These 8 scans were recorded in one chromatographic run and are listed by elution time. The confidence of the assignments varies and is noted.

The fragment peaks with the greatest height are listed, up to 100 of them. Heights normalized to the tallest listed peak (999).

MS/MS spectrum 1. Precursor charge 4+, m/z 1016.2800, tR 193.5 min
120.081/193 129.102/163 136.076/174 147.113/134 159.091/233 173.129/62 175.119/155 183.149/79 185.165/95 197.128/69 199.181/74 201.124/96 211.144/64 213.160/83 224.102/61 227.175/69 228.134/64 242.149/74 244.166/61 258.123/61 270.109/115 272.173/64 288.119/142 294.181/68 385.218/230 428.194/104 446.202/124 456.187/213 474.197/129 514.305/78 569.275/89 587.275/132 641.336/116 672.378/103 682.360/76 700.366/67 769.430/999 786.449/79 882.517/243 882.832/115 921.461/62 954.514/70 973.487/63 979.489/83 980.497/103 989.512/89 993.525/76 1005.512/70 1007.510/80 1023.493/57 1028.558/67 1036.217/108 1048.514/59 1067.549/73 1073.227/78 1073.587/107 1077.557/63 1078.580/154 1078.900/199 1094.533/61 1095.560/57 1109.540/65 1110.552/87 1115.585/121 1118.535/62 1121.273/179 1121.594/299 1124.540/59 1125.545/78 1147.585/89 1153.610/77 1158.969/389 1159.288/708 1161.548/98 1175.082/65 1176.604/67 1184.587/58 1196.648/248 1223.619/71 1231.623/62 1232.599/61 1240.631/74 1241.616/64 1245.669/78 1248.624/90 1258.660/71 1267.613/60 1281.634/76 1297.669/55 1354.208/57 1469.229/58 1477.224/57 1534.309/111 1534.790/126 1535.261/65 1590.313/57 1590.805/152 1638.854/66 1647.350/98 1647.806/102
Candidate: ESAWILQQEDTDRPSISSNRPWGLVSLLLPSAPNRK at M+1 [about even, 55%]; alternatively ESAWILQQEDTDRPSISSN(+0.98)RPWGLVSLLLPSAPNRK [less likely, 15%]; alternatively ESAWILQQ(+0.98)EDTDRPSISSNRPWGLVSLLLPSAPNRK [less likely, 10%]; alternatively ESAWILQ(+0.98)QEDTDRPSISSNRPWGLVSLLLPSAPNRK [less likely, 10%]
Protein's organism: Homo sapiens
Measured neutral mass: 4061.091 Da (M+1 peak)
Interpreted peaks for the first candidate: 129.102 -> y1-H2O, 147.113 -> y1, 159.091 -> immonium W, 270.109 -> b3-H2O, 288.119 -> b3, 385.218 -> y7²⁺, 446.202 -> a4, 456.187 -> b4-H2O, 474.197 -> b4, 514.305 -> y4, 569.275 -> b5-H2O, 587.275 -> b5, 672.378 -> y6, 682.360 -> b6-H2O, 700.366 -> b6, 769.430 -> y7, 882.517 -> y8, 1078.580 -> y29³⁺, 1121.273 -> y30³⁺, 1158.969 -> y31³⁺, 1196.648 -> y32³⁺, 1258.660 -> y33³⁺, 1477.224 -> b26²⁺, 1590.313 -> b28²⁺, 1590.805 -> b28²⁺ isotope

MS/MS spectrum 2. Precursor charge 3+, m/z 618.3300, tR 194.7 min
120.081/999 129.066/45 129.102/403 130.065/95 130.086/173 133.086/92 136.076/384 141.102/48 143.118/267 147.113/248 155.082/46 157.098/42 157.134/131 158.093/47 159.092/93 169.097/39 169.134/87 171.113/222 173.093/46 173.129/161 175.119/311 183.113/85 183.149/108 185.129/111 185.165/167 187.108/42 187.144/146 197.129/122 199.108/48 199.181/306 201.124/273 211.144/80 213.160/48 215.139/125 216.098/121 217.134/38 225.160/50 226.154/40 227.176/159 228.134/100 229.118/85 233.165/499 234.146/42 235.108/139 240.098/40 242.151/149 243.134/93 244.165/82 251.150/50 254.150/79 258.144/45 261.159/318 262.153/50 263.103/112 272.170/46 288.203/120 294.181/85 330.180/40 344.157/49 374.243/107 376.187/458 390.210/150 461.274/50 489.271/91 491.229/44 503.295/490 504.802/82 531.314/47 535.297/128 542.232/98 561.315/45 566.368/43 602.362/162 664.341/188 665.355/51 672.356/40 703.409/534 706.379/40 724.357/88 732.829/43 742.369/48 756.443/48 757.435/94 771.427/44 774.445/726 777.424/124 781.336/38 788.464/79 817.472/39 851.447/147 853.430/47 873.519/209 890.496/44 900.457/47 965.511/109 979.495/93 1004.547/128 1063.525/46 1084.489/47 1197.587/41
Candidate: LFDIFSQ(+0.98)QVATVIQSR [about even, 55%]; alternatively LFDIFSQQ(+0.98)VATVIQSR [about even, 40%]; alternatively LFDIFSQQVATVIQSR at M+1 [less likely, 5%]
Protein's organism: Homo sapiens
Measured neutral mass: 1851.968 Da
Interpreted peaks for the first candidate: 120.081 -> immonium F, 158.093 -> y1-NH3, 175.119 -> y1, 233.165 -> a2, 261.159 -> b2, 262.153 -> y2, 376.187 -> b3, 390.210 -> y3, 461.274 -> a4, 489.271 -> b4, 503.295 -> y4, 602.362 -> y5, 703.409 -> y6, 756.443 -> y7-H2O, 774.445 -> y7, 873.519 -> y8

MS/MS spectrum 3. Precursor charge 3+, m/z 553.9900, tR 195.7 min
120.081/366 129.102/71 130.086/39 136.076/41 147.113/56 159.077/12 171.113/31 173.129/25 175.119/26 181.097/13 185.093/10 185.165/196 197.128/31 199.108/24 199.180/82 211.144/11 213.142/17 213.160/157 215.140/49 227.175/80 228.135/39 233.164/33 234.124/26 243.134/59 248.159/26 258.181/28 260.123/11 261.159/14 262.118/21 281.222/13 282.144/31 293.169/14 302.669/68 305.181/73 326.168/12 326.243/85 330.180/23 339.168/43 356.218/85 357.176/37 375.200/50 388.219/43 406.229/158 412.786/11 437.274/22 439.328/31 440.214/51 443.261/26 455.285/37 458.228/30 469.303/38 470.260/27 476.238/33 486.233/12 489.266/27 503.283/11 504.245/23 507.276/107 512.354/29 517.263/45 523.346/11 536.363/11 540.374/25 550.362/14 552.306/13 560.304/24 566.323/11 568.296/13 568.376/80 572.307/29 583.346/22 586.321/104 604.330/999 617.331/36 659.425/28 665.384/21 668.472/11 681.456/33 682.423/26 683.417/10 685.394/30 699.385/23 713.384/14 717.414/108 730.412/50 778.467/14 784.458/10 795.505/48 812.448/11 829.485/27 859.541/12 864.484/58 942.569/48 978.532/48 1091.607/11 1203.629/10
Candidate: LVLLELNFLPTTGTK at M+1 [highly likely, 90%]
Formula: C78H131N17O22
Protein's organism: Homo sapiens
Measured neutral mass: 1658.948 Da (M+1 peak)
Interpreted peaks: 120.081 -> immonium F, 129.102 -> y1-H2O, 130.086 -> y1-NH3, 147.113 -> y1, 159.077 -> internal-TG, 171.113 -> internal-PT-CO, 181.097 -> internal-PT-H2O, 185.165 -> a2, 199.108 -> internal-PT, 199.180 -> internal-LL-CO, 211.144 -> internal-LP, 213.160 -> b2, 215.140 -> internal-LE-CO, 227.175 -> internal-LL, 228.135 -> internal-LN, 233.164 -> internal-FL-CO, 234.124 -> internal-NF-CO, 243.134 -> internal-LE, 248.159 -> y2, 260.123 -> internal-TTG, 261.159 -> internal-FL, 262.118 -> internal-NF, 302.669 -> y6²⁺, 305.181 -> y3, 326.243 -> b3, 339.168 -> internal-ELN-H2O, 356.218 -> internal-LLE, 357.176 -> internal-ELN, 375.200 -> internal-LNF, 388.219 -> y4-H2O, 406.229 -> y4, 439.328 -> b4, 455.285 -> internal-VLLE, 469.303 -> internal-LLEL, 470.260 -> internal-LELN, 489.266 -> y5-H2O, 504.245 -> internal-ELNF, 507.276 -> y5, 540.374 -> a5, 550.362 -> b5-H2O, 568.376 -> b5, 586.321 -> y6-H2O, 604.330 -> y6, 681.456 -> b6, 717.414 -> y7, 778.467 -> b7-NH3, 795.505 -> b7, 864.484 -> y8, 942.569 -> b8, 978.532 -> y9, 1091.607 -> y10, 1203.629 -> y11-NH3

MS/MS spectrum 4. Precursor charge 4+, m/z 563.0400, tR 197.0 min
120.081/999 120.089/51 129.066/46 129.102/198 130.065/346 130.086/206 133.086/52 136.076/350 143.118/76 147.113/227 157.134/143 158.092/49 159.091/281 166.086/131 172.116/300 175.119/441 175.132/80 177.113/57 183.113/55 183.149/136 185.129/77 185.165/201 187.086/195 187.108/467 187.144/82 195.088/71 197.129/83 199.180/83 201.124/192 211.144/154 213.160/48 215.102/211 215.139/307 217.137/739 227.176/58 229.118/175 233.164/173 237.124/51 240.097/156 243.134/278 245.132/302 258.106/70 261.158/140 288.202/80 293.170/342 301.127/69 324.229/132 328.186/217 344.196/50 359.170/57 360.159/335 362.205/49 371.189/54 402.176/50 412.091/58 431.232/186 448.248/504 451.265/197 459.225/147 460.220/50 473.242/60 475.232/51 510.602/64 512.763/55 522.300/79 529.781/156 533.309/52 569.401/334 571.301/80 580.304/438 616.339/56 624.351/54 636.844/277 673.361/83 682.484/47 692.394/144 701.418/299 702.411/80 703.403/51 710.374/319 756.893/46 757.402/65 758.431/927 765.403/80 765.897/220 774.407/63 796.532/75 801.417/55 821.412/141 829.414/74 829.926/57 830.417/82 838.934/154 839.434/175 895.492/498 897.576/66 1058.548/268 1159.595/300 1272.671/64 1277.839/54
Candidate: MLDVLEQFLTYHGHLYLR at M+1 [highly likely, 85%]
Formula: C105H158N26O27S
Protein's organism: Homo sapiens
Measured neutral mass: 2248.131 Da (M+1 peak)
Interpreted peaks: 120.081 -> immonium F, 136.076 -> immonium Y, 158.092 -> y1-NH3, 175.119 -> y1, 185.165 -> internal-VL-CO, 187.108 -> internal-DV-CO, 187.144 -> internal-LT-CO, 195.088 -> internal-HG, 197.129 -> internal-LT-H2O, 201.124 -> internal-LD-CO, 213.160 -> internal-VL, 215.102 -> internal-DV, 215.139 -> internal-LT, 217.137 -> a2, 229.118 -> internal-LD, 233.164 -> internal-FL-CO, 240.097 -> internal-EQ-H2O, 243.134 -> internal-LE, 245.132 -> b2, 258.106 -> internal-EQ, 261.158 -> internal-FL, 288.202 -> y2, 301.127 -> internal-YH, 328.186 -> internal-LDV, 344.196 -> internal-FLT-H2O, 360.159 -> b3, 362.205 -> internal-FLT, 371.189 -> internal-LEQ, 402.176 -> internal-TYH, 431.232 -> a4, 448.248 -> y7²⁺, 451.265 -> y3, 459.225 -> b4, 529.781 -> y8²⁺, 571.301 -> y9-H2O²⁺, 580.304 -> y9²⁺, 636.844 -> y10²⁺, 701.418 -> y5, 710.374 -> y11²⁺, 758.431 -> y6, 765.403 -> y12-H2O²⁺, 765.897 -> y12-NH3²⁺, 774.407 -> y12²⁺, 801.417 -> a7, 829.414 -> b7, 829.926 -> y13-H2O²⁺, 830.417 -> y13-NH3²⁺, 838.934 -> y13²⁺, 839.434 -> y13²⁺ isotope, 895.492 -> y7, 1058.548 -> y8, 1159.595 -> y9, 1272.671 -> y10

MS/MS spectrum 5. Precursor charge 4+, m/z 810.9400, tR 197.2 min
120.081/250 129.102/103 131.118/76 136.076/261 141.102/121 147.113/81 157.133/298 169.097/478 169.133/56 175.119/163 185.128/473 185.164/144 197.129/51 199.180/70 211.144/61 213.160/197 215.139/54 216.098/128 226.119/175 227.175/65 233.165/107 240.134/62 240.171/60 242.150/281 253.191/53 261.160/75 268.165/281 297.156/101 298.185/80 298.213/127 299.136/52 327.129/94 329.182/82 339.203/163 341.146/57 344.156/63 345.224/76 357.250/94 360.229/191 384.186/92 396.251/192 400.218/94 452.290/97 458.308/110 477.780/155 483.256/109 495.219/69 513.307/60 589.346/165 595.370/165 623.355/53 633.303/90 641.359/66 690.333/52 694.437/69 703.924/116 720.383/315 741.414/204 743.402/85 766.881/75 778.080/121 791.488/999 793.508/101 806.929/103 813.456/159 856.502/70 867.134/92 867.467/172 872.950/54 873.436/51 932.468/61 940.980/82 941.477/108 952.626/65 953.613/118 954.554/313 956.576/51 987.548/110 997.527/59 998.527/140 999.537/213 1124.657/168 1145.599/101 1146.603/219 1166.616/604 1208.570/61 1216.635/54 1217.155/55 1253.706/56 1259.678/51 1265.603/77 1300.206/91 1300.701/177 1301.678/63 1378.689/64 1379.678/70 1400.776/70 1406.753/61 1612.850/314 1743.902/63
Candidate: ALLQSGAPAVPQLLHMPDFEGLYPVHLAVR at M+1 [highly likely, 90%]
Formula: C150H235N39O39S
Protein's organism: Homo sapiens
Measured neutral mass: 3239.731 Da (M+1 peak)
Interpreted peaks: 120.081 -> immonium F, 136.076 -> immonium Y, 141.102 -> internal-AP-CO, 157.133 -> a2, 169.097 -> internal-AP, 169.133 -> internal-VP-CO, 175.119 -> y1, 185.128 -> b2, 197.129 -> internal-VP, 199.180 -> internal-LL-CO, 216.098 -> internal-QS, 226.119 -> internal-PQ, 227.175 -> internal-LL, 240.134 -> internal-APA, 242.150 -> internal-LQ, 268.165 -> internal-PAV, 297.156 -> internal-GAPA, 298.185 -> y5²⁺, 298.213 -> b3, 329.182 -> internal-LQS, 339.203 -> internal-PQL, 344.156 -> internal-QSGA, 345.224 -> y3, 396.251 -> y7²⁺, 452.290 -> internal-PQLL, 458.308 -> y4, 477.780 -> y8²⁺, 513.307 -> b5, 589.346 -> internal-PQLLH, 595.370 -> y5, 623.355 -> b7-H2O, 641.359 -> b7, 694.437 -> y6, 720.383 -> internal-PQLLHM, 778.080 -> y20³⁺, 791.488 -> y7, 806.929 -> y14²⁺, 867.134 -> y23³⁺, 867.467 -> y23³⁺ isotope, 932.468 -> y16-NH3²⁺, 940.980 -> y16²⁺, 941.477 -> y16²⁺ isotope, 954.554 -> y8, 997.527 -> y17²⁺, 1124.657 -> y10, 1166.616 -> y20²⁺, 1216.635 -> b23-NH3²⁺, 1253.706 -> y11, 1300.206 -> y23²⁺, 1300.701 -> y23²⁺ isotope, 1400.776 -> y12, 1612.850 -> y14, 1743.902 -> y15

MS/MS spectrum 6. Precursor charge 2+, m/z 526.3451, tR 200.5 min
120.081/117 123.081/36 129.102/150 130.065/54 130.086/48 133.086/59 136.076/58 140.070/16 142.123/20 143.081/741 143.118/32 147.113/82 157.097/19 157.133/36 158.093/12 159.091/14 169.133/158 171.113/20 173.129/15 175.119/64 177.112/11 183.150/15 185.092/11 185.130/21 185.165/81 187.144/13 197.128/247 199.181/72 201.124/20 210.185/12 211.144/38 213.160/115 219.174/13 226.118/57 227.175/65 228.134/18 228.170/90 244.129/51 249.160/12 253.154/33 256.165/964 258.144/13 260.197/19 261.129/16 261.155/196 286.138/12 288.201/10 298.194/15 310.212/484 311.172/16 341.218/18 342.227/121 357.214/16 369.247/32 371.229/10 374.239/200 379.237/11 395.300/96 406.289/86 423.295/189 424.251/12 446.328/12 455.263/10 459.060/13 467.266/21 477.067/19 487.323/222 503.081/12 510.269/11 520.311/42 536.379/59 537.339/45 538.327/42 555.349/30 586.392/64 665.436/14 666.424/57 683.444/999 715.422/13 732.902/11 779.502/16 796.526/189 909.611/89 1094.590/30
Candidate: (+43.01)-VLLPVLLNK [almost certain, 99%]
Formula: C50H90N12O12
Protein's organism: Homo sapiens
Measured neutral mass: 1050.676 Da
Interpreted peaks: 129.102 -> y1-H2O, 130.086 -> y1-NH3, 143.081 -> b1, 147.113 -> y1, 169.133 -> internal-PV-CO, 183.150 -> internal-LP-CO, 185.165 -> internal-VL-CO, 197.128 -> internal-PV, 199.181 -> internal-LL-CO, 211.144 -> internal-LP, 213.160 -> internal-VL, 227.175 -> internal-LL, 228.134 -> internal-LN, 228.170 -> a2, 244.129 -> y2-NH3, 256.165 -> b2, 261.155 -> y2, 310.212 -> internal-LPV, 341.218 -> internal-LLN, 342.227 -> y6²⁺, 357.214 -> y3-NH3, 369.247 -> b3, 374.239 -> y3, 423.295 -> internal-LLPV, 487.323 -> y4, 537.339 -> internal-PVLLN, 586.392 -> y5, 666.424 -> y6-NH3, 683.444 -> y6, 779.502 -> y7-NH3, 796.526 -> y7, 909.611 -> y8

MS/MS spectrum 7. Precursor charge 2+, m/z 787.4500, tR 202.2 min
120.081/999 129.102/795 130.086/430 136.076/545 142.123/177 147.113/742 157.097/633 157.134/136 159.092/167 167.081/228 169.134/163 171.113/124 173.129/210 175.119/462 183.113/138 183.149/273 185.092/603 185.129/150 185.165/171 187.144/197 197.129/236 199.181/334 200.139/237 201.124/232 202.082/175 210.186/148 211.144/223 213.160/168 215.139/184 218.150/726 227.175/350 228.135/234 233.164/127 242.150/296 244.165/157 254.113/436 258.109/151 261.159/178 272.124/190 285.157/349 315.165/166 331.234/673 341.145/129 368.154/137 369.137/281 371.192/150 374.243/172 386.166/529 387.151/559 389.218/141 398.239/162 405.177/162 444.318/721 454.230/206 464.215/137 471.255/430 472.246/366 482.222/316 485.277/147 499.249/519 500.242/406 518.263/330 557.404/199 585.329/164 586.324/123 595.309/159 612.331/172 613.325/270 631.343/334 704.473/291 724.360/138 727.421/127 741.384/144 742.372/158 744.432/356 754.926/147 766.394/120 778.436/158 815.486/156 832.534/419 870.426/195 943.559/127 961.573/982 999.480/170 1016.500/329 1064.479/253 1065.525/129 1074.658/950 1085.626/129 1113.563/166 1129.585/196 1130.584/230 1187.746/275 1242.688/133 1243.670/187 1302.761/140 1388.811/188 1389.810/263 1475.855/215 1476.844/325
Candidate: PSSNLLEQFILLAK at M+1 [highly likely, 90%]
Formula: C73H121N17O21
Protein's organism: Homo sapiens
Measured neutral mass: 1572.885 Da (M+1 peak)
Interpreted peaks: 120.081 -> immonium F, 129.102 -> y1-H2O, 130.086 -> y1-NH3, 147.113 -> y1, 157.097 -> a2, 157.134 -> internal-LA-CO, 167.081 -> b2-H2O, 185.092 -> b2, 185.129 -> internal-LA, 199.181 -> internal-LL-CO, 200.139 -> y2-H2O, 201.124 -> y2-NH3, 202.082 -> internal-SN, 218.150 -> y2, 227.175 -> internal-LL, 228.135 -> internal-NL, 233.164 -> internal-FI-CO, 254.113 -> b3-H2O, 258.109 -> internal-EQ, 261.159 -> internal-FI, 272.124 -> b3, 315.165 -> internal-SNL, 331.234 -> y3, 368.154 -> b4-H2O, 369.137 -> b4-NH3, 371.192 -> internal-LEQ, 374.243 -> internal-FIL, 386.166 -> b4, 389.218 -> internal-QFI, 405.177 -> internal-EQF, 444.318 -> y4, 471.255 -> a5, 482.222 -> b5-NH3, 499.249 -> b5, 518.263 -> internal-LEQF, 557.404 -> y5, 595.309 -> b6-NH3, 612.331 -> b6, 704.473 -> y6, 724.360 -> b7-NH3, 741.384 -> b7, 778.436 -> precursor-NH3²⁺, 832.534 -> y7, 943.559 -> y8-H2O, 961.573 -> y8, 999.480 -> b9-NH3, 1016.500 -> b9, 1074.658 -> y9, 1129.585 -> b10, 1130.584 -> b10 isotope, 1187.746 -> y10, 1242.688 -> b11, 1388.811 -> y12, 1389.810 -> y12 isotope, 1475.855 -> y13

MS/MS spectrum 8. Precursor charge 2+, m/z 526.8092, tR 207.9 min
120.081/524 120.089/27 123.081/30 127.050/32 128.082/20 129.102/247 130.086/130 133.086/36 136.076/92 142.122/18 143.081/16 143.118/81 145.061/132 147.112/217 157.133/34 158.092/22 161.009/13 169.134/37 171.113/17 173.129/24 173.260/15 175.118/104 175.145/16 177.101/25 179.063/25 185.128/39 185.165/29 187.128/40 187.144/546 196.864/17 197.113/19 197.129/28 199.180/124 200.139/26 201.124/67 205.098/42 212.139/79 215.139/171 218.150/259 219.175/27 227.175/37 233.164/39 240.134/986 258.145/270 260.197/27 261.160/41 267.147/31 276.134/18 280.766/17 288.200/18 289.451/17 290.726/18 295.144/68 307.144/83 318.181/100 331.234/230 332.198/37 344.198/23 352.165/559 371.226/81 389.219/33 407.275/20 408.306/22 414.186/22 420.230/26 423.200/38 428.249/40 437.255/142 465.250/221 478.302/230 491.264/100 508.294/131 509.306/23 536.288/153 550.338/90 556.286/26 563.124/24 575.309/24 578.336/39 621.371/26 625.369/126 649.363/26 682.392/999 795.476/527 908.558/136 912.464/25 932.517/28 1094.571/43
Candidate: (+43.01)-TLLGFFLAK [almost certain, 99%]
Formula: C52H81N11O12
Protein's organism: Homo sapiens
Measured neutral mass: 1051.604 Da
Interpreted peaks: 120.081 -> immonium F, 129.102 -> y1-H2O, 130.086 -> y1-NH3, 143.118 -> internal-LG-CO, 145.061 -> b1, 147.112 -> y1, 157.133 -> internal-LA-CO, 171.113 -> internal-LG, 177.101 -> internal-GF-CO, 185.128 -> internal-LA, 199.180 -> internal-LL-CO, 200.139 -> y2-H2O, 201.124 -> y2-NH3, 205.098 -> internal-GF, 218.150 -> y2, 227.175 -> internal-LL, 233.164 -> internal-FL-CO, 240.134 -> b2-H2O, 258.145 -> b2, 261.160 -> internal-FL, 267.147 -> internal-FF-CO, 295.144 -> internal-FF, 318.181 -> internal-LGF, 331.234 -> y3, 332.198 -> internal-FLA, 352.165 -> internal-GFF, 371.226 -> b3, 428.249 -> b4, 465.250 -> internal-LGFF, 478.302 -> y4, 625.369 -> y5, 682.392 -> y6, 795.476 -> y7, 908.558 -> y8

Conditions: Species of origin: Homo sapiens. Recorded for this sample: run type: fraction series; strain: HEK293; material: cells; dose: 250 µg peptide; fraction: 05. Digestion protease: trypsin. The fragments were produced by HCD.